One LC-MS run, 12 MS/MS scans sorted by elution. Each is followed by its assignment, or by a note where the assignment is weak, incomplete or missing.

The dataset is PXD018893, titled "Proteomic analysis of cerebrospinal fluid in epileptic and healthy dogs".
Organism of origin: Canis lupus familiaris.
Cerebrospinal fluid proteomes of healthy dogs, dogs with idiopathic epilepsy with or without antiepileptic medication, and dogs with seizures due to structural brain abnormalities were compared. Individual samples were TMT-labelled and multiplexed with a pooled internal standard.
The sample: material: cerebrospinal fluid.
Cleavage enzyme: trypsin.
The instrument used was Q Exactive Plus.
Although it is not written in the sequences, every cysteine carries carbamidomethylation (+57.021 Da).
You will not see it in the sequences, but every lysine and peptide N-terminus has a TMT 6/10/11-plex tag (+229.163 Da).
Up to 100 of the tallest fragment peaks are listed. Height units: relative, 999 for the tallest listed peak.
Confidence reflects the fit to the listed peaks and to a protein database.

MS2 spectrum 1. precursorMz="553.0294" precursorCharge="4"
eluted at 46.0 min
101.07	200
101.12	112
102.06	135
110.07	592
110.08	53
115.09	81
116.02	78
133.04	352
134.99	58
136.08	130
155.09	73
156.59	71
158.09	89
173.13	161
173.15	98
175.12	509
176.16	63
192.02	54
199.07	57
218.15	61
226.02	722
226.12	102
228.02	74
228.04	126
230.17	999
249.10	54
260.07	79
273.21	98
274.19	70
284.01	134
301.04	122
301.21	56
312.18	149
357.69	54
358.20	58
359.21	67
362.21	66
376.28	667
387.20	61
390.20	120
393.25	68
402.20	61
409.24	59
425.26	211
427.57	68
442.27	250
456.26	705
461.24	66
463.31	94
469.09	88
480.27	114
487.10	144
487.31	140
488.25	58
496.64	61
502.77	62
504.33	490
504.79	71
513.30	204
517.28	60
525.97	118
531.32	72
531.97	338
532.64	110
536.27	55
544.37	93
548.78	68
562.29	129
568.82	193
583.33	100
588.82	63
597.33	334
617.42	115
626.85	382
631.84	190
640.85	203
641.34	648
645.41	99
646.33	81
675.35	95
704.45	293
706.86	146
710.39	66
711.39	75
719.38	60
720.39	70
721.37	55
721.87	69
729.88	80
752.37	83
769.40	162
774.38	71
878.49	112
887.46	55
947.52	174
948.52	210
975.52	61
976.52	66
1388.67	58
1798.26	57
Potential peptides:
#1 EEARPVPQGSCQSELHR (0.99)
Molecular formula: C88[13C]4H150N29[15N]O31S; Calculated mass: 2208.0909 Da; Mass error: -1.1 ppm; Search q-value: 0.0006
Fragment ions: 101.07 immonium Q | 102.06 immonium E | 110.07 immonium H | 133.04 immonium C(cam) | 156.59 y2++ | 158.09 y1-NH3 | 175.12 y1 | 230.17 tag ion | 312.18 y2 | 358.20 b4++ | 359.21 b1 | 425.26 y3 | 456.26 b6++ | 488.25 b2 | 504.79 b7++ | 548.78 p-NH3++++ | 568.82 b8++ | 588.82 b9-NH3++ | 597.33 b9++ | 631.84 b10-H2O++ | 640.85 b10++ | 641.34 y5 | 752.37 y6-NH3 | 769.40 y6

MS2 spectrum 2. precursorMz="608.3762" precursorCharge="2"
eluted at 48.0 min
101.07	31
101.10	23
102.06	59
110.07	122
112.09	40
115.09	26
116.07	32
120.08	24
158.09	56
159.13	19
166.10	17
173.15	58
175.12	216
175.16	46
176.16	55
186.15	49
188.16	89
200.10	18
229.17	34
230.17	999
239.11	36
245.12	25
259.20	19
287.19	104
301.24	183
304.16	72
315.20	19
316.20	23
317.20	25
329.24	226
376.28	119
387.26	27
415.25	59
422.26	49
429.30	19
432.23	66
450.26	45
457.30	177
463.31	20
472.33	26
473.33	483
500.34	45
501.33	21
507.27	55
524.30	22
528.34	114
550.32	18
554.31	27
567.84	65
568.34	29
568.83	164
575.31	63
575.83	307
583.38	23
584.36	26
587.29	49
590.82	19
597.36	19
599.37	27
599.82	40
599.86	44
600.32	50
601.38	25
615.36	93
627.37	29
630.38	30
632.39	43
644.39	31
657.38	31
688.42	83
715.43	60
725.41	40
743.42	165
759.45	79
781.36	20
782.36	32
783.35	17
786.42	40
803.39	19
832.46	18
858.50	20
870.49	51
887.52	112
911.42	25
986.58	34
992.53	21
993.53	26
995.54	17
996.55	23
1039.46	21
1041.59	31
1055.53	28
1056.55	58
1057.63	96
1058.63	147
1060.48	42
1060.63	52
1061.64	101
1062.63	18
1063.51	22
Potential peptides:
#1 VQASQPK (0.99)
Molecular formula: C48[13C]8H96N12[15N]2O15; Calculated mass: 1214.7389 Da; Mass error: -0.8 ppm; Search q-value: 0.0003
Fragment ions: 101.07 immonium Q | 230.17 tag ion | 301.24 a1 | 329.24 b1 | 376.28 y1 | 429.30 a2 | 457.30 b2 | 473.33 y2 | 500.34 a3 | 528.34 b3 | 583.38 y3-H2O | 584.36 y3-NH3 | 597.36 b4-H2O | 599.37 p-H2O++ | 599.86 p-NH3++ | 601.38 y3 | 615.36 b4 | 688.42 y4 | 715.43 a5 | 725.41 b5-H2O | 743.42 b5 | 759.45 y5 | 870.49 y6-NH3 | 887.52 y6

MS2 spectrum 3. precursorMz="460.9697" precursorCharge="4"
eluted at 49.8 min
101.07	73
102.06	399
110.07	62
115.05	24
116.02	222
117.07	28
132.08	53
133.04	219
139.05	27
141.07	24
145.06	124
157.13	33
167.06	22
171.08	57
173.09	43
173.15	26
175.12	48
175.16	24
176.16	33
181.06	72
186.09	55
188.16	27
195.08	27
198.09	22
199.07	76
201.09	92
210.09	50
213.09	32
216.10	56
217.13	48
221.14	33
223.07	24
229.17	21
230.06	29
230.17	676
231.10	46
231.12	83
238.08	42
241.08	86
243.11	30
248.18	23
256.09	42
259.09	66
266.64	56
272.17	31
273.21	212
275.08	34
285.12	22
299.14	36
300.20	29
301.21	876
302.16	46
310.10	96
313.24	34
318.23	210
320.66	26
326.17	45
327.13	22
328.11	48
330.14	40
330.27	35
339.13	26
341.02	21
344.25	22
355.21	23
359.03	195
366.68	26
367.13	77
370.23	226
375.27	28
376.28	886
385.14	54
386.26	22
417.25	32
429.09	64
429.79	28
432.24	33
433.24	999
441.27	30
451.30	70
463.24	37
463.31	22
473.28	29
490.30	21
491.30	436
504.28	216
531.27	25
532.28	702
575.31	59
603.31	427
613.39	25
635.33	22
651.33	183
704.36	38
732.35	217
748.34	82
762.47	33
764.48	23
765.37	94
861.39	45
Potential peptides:
#1 ACAAEESGANCDK (0.99)
Molecular formula: C67[13C]8H123N19[15N]2O28S2; Calculated mass: 1839.8497 Da; Mass error: +0.0 ppm; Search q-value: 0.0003
Fragment ions: 102.06 immonium E | 117.07 int. SG-CO | 133.04 immonium C(cam) | 145.06 int. SG | 173.09 int. AE-CO | 186.09 int. AN | 198.09 int. SGA-H2O | 201.09 int. AE | 216.10 int. SGA | 230.17 tag ion | 231.10 int. EE-CO | 241.08 int. EE-H2O | 243.11 int. GAN | 259.09 int. EE | 273.21 a1 | 275.08 int. NC | 301.21 b1 | 326.17 y3++ | 330.14 int. SGAN | 376.28 y1 | 433.24 a2 | 491.30 y2 | 504.28 a3 | 532.28 b3 | 603.31 b4 | 651.33 y3 | 704.36 a5 | 732.35 b5 | 748.34 y4-NH3 | 765.37 y4 | 861.39 b6

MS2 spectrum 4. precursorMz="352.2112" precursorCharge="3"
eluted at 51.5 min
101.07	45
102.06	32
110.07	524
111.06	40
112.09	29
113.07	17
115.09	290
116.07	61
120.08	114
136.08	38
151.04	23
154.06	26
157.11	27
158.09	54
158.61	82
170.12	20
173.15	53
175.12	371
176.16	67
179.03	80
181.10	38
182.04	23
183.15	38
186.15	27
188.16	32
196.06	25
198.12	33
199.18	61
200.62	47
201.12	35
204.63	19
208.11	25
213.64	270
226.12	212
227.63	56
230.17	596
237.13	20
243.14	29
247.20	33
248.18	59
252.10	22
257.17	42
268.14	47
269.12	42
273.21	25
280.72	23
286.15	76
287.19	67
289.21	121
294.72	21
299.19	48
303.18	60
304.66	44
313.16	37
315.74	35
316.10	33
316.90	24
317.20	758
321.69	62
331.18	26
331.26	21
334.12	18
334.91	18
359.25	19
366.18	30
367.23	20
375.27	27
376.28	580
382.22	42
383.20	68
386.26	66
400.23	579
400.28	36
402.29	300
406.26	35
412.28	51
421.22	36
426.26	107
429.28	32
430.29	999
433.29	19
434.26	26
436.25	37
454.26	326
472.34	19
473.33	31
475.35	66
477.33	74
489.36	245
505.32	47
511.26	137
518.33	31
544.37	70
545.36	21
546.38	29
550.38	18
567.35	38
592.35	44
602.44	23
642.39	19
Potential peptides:
#1 SLPQPQR (0.60)
Fragment ions: 101.07 immonium Q | 112.09 immonium R-NH3 | 157.11 y1-H2O | 158.09 y1-NH3 | 175.12 y1 | 200.62 y3++ | 230.17 tag ion | 286.15 y2-NH3 | 289.21 a1 | 303.18 y2 | 304.66 y5-NH3++ | 317.20 b1 | 382.22 y3-H2O | 383.20 y3-NH3 | 400.23 y3 | 402.29 a2 | 412.28 b2-H2O | 430.29 b2 | 511.26 y4-NH3

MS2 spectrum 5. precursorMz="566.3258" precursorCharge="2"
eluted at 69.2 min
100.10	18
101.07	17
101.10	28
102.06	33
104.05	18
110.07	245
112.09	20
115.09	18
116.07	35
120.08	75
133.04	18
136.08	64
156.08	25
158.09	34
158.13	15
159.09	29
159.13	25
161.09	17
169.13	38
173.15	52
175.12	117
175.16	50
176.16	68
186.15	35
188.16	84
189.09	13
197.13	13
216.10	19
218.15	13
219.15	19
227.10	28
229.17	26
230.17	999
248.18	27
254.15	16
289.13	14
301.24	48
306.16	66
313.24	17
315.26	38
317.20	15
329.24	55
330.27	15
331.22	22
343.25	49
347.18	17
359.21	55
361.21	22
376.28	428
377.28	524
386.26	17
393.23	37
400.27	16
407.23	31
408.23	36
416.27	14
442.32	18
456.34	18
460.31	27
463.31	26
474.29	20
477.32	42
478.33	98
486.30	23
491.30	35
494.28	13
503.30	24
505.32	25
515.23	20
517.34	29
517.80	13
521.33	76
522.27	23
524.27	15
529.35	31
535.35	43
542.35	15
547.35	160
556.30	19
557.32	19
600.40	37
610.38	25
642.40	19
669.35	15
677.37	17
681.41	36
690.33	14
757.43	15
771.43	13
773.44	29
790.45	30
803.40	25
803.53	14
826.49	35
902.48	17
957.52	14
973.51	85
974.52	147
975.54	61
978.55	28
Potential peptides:
#1 VISAPEMR (0.90)
Molecular formula: C46[13C]4H87N12[15N]O14S; Calculated mass: 1130.6321 Da; Mass error: +4.4 ppm; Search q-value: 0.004
Fragment ions: 102.06 immonium E | 104.05 immonium M | 112.09 immonium R-NH3 | 158.09 y1-NH3 | 175.12 y1 | 230.17 tag ion | 289.13 y2-NH3 | 301.24 a1 | 306.16 y2 | 329.24 b1 | 442.32 b2 | 515.23 y4-NH3 | 529.35 b3 | 557.32 p-H2O++ | 600.40 b4 | 690.33 y6 | 803.40 y7 | 826.49 b6 | 957.52 b7

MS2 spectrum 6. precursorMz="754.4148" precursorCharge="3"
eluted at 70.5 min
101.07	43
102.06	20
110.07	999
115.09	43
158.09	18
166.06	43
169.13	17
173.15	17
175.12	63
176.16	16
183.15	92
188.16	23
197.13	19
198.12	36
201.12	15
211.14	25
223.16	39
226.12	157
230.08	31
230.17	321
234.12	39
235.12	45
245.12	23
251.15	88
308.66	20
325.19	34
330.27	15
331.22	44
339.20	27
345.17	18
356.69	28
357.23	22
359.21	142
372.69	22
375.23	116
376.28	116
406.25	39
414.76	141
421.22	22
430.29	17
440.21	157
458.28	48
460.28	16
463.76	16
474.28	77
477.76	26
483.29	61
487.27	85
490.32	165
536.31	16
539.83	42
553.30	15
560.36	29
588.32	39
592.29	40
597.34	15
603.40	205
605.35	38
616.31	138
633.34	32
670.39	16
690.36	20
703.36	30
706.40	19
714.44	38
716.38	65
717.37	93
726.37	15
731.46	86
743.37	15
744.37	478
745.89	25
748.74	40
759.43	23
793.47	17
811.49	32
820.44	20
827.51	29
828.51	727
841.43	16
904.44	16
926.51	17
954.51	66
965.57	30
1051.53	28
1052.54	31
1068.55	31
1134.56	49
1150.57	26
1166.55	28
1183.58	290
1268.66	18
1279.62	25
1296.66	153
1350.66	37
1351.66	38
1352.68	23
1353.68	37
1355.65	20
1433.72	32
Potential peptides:
#1 EQEQPINDLHPQLNK (0.99)
Molecular formula: C93[13C]8H163N25[15N]2O31; Calculated mass: 2260.2217 Da; Mass error: +0.4 ppm; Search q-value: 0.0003
Fragment ions: 101.07 immonium Q | 102.06 immonium E | 110.07 immonium H | 183.15 int. PI-CO | 198.12 int. QP-CO | 211.14 int. PI | 223.16 int. LH-CO | 226.12 int. QP | 230.08 int. ND | 230.17 tag ion | 235.12 int. HP | 251.15 int. LH | 325.19 int. PIN | 331.22 a1 | 339.20 int. QPI | 359.21 b1 | 376.28 y1 | 406.25 y5-NH3++ | 414.76 y5++ | 440.21 int. PIND | 483.29 y6++ | 487.27 b2 | 490.32 y2 | 539.83 y7++ | 553.30 int. PINDL | 588.32 a3 | 597.34 y8++ | 603.40 y3 | 616.31 b3 | 690.36 int. PINDLH | 714.44 y4-NH3 | 716.38 a4 | 717.37 b10++ | 731.46 y4 | 744.37 b4 | 748.74 p-NH3+++ | 759.43 y11++ | 811.49 y5-NH3 | 828.51 y5 | 841.43 b5 | 926.51 a6 | 954.51 b6 | 965.57 y6 | 1051.53 b7-NH3 | 1068.55 b7 | 1166.55 b8-NH3 | 1183.58 b8 | 1268.66 a9 | 1296.66 b9 | 1433.72 b10
Likely interfering peptide: EVFTNQADLSR, 2+, precursor 754.90. Ions: 175.12 y1 | 375.23 y3 | 458.28 b2 | 605.35 b3 | 706.40 b4 | 820.44 b5 | 904.44 y8 | 1134.56 b8

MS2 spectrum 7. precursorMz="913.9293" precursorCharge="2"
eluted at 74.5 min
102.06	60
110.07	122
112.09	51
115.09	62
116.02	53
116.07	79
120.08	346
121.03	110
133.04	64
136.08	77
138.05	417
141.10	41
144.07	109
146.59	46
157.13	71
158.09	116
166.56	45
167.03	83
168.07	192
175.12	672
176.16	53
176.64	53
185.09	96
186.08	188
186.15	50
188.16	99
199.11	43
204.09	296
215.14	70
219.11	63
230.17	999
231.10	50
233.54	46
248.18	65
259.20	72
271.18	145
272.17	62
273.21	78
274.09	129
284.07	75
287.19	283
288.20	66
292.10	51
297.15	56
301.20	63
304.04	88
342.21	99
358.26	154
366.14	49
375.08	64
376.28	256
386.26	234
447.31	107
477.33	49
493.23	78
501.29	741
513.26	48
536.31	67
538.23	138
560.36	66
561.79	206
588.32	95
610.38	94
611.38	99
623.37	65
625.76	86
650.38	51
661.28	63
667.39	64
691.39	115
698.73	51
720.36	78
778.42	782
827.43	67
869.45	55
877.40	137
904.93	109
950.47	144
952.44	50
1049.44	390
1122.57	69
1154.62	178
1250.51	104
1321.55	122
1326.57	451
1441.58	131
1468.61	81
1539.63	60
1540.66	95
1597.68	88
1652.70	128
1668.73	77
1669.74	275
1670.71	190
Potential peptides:
#1 GVDSCEGDSGGAFALR (0.99)
Molecular formula: C72[13C]4H120N21[15N]O28S; Calculated mass: 1825.8468 Da; Mass error: -1.5 ppm; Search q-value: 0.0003
Fragment ions: 102.06 immonium E | 112.09 immonium R-NH3 | 120.08 immonium F | 133.04 immonium C(cam) | 158.09 y1-NH3 | 175.12 y1 | 219.11 int. AF | 230.17 tag ion | 259.20 a1 | 271.18 y2-NH3 | 287.19 b1 | 288.20 y2 | 342.21 y3-NH3 | 358.26 a2 | 386.26 b2 | 501.29 b3 | 588.32 b4 | 691.39 y7 | 778.42 y8 | 877.40 b6 | 904.93 p-H2O++ | 950.47 y10 | 1049.44 b8 | 1250.51 b11 | 1321.55 b12 | 1326.57 y13 | 1441.58 y14 | 1468.61 b13 | 1539.63 b14 | 1540.66 y15

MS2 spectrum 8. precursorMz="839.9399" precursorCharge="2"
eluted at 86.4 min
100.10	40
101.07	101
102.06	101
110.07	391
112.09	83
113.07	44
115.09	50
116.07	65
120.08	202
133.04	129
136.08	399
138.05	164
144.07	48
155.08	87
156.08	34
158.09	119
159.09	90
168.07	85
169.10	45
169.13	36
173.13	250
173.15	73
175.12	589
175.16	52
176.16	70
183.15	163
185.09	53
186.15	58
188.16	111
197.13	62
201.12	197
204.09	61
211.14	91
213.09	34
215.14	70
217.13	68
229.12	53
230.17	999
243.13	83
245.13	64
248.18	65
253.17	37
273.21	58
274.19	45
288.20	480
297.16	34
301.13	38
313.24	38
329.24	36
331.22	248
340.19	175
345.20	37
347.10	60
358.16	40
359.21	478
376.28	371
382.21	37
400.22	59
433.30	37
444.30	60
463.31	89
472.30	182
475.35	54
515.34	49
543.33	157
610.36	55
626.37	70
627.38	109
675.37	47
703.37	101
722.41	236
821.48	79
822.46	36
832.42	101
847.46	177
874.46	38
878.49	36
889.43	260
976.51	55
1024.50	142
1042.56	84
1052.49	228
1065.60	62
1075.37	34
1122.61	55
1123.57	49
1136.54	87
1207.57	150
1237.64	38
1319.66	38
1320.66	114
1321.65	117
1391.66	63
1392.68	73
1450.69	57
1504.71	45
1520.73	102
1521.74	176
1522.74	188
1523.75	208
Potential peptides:
#1 ELACEGYPIELR (0.99)
Molecular formula: C71[13C]4H120N17[15N]O23S; Calculated mass: 1677.8599 Da; Mass error: +3.2 ppm; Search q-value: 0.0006
Fragment ions: 102.06 immonium E | 112.09 immonium R-NH3 | 133.04 immonium C(cam) | 136.08 immonium Y | 158.09 y1-NH3 | 175.12 y1 | 230.17 tag ion | 288.20 y2 | 331.22 a1 | 340.19 int. PIE | 347.10 int. CEG | 359.21 b1 | 400.22 y3-NH3 | 444.30 a2 | 472.30 b2 | 515.34 a3 | 543.33 b3 | 610.36 y5-NH3 | 627.38 y5 | 675.37 a4 | 703.37 b4 | 832.42 b5 | 847.46 y7 | 889.43 b6 | 976.51 y8 | 1024.50 a7 | 1052.49 b7 | 1136.54 y9 | 1207.57 y10 | 1320.66 y11 | 1321.65 y11 13C | 1391.66 b10

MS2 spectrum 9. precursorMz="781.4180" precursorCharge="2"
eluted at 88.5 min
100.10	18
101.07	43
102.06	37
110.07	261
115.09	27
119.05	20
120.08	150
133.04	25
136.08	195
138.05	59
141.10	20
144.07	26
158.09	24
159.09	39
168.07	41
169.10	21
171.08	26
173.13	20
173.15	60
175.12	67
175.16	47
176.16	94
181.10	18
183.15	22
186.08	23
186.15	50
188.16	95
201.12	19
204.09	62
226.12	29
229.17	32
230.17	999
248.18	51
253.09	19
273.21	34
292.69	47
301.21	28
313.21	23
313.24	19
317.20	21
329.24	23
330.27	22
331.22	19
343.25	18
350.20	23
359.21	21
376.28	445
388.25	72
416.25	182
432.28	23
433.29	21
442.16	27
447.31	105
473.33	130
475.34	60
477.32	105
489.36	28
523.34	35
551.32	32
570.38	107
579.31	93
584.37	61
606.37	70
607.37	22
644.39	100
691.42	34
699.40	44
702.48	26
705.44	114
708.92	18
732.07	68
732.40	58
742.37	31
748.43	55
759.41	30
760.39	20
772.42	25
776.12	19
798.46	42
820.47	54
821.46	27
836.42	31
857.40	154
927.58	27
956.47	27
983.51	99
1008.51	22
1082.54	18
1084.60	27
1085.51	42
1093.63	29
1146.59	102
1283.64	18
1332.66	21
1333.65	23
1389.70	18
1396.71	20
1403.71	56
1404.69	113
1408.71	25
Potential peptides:
#1 WYYDVETK (0.99)
Molecular formula: C69[13C]8H110N12[15N]2O20; Calculated mass: 1560.8230 Da; Mass error: -1.0 ppm; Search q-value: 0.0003
Fragment ions: 102.06 immonium E | 136.08 immonium Y | 159.09 immonium W | 230.17 tag ion | 376.28 y1 | 388.25 a1 | 416.25 b1 | 442.16 int. YYD | 477.32 y2 | 551.32 a2 | 579.31 b2 | 606.37 y3 | 705.44 y4 | 742.37 b3 | 772.42 p-H2O++ | 820.47 y5 | 857.40 b4 | 956.47 b5 | 1085.51 b6 | 1146.59 y7

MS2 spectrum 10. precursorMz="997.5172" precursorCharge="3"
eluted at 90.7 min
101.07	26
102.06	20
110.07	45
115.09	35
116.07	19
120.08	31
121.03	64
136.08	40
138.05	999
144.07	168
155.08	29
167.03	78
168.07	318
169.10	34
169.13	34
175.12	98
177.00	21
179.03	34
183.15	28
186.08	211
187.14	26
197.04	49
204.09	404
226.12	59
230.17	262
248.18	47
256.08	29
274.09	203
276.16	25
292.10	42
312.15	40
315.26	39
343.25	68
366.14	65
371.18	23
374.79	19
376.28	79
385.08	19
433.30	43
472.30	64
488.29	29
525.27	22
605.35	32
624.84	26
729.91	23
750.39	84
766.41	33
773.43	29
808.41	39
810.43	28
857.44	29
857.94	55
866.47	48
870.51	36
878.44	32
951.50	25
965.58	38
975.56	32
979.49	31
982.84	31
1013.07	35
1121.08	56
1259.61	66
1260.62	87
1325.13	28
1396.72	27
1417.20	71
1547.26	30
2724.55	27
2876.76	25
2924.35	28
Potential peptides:
#1 LEYDQTLRPICLPCTQATNQALR (0.90)
Molecular formula: C125[13C]4H213N36[15N]O40S2; Calculated mass: 2989.5317 Da; Mass error: -0.6 ppm; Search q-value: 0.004
Fragment ions: 101.07 immonium Q | 102.06 immonium E | 136.08 immonium Y | 175.12 y1 | 230.17 tag ion | 315.26 a1 | 343.25 b1 | 472.30 b2 | 624.84 b8++ | 729.91 b10++ | 750.39 b4 | 866.47 b12++ | 878.44 b5 | 951.50 a6 | 979.49 b6 | 1121.08 y19++ | 1259.61 y11 | 1260.62 y11 13C

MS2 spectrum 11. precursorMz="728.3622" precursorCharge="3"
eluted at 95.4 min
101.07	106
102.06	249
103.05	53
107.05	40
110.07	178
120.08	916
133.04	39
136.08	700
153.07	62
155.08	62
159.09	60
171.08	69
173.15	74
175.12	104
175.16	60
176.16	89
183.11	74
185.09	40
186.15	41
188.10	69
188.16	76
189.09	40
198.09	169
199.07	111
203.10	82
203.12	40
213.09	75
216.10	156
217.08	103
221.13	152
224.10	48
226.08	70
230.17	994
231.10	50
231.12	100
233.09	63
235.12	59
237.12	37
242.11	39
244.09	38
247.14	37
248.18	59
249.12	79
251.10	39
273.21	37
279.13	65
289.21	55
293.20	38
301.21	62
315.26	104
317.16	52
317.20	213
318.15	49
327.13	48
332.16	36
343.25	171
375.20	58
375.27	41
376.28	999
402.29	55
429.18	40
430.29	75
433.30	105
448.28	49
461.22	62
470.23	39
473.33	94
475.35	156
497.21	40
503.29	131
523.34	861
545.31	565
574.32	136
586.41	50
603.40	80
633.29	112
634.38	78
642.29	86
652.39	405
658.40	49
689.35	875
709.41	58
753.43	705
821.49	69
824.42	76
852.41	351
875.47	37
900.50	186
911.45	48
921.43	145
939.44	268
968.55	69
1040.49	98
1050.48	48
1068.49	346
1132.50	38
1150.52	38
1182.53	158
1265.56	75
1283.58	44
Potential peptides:
#1 LCADYSENTFTEFK (0.99)
Molecular formula: C92[13C]8H149N19[15N]2O31S; Calculated mass: 2182.0658 Da; Mass error: -0.5 ppm; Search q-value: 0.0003
Fragment ions: 102.06 immonium E | 120.08 immonium F | 133.04 immonium C(cam) | 136.08 immonium Y | 188.10 int. NT-CO | 189.09 int. SE-CO | 198.09 int. NT-H2O | 199.07 int. SE-H2O | 203.10 int. TE-CO | 213.09 int. TE-H2O | 216.10 int. NT | 217.08 int. SE | 221.13 int. TF-CO | 226.08 int. EN-H2O | 230.17 tag ion | 231.10 int. TE | 233.09 int. YS-H2O | 244.09 int. EN | 249.12 int. TF | 251.10 int. YS | 315.26 a1 | 343.25 b1 | 376.28 y1 | 503.29 b2 | 523.34 y2 | 574.32 b3 | 634.38 y3-H2O | 652.39 y3 | 689.35 b4 | 753.43 y4 | 824.42 a5 | 852.41 b5 | 900.50 y5 | 911.45 a6 | 921.43 b6-H2O | 939.44 b6 | 1040.49 a7 | 1050.48 b7-H2O | 1068.49 b7 | 1182.53 b8 | 1265.56 b9-H2O | 1283.58 b9

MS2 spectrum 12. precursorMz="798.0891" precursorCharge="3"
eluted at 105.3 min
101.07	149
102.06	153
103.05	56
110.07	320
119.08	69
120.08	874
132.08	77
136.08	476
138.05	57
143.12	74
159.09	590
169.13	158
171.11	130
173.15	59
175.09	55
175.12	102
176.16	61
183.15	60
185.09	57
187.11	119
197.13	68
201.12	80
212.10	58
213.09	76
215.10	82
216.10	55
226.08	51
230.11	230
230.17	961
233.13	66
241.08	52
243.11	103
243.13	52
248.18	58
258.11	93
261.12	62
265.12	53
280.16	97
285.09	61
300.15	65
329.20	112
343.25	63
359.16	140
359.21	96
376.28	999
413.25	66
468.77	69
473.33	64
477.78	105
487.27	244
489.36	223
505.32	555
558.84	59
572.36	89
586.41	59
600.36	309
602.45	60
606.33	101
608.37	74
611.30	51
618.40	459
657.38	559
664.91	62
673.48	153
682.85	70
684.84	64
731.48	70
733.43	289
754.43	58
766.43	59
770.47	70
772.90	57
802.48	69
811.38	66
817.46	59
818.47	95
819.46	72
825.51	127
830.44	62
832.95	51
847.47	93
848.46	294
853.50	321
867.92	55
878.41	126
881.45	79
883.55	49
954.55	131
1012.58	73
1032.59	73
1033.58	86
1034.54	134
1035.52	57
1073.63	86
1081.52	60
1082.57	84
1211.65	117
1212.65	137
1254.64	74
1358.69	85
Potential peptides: no confident match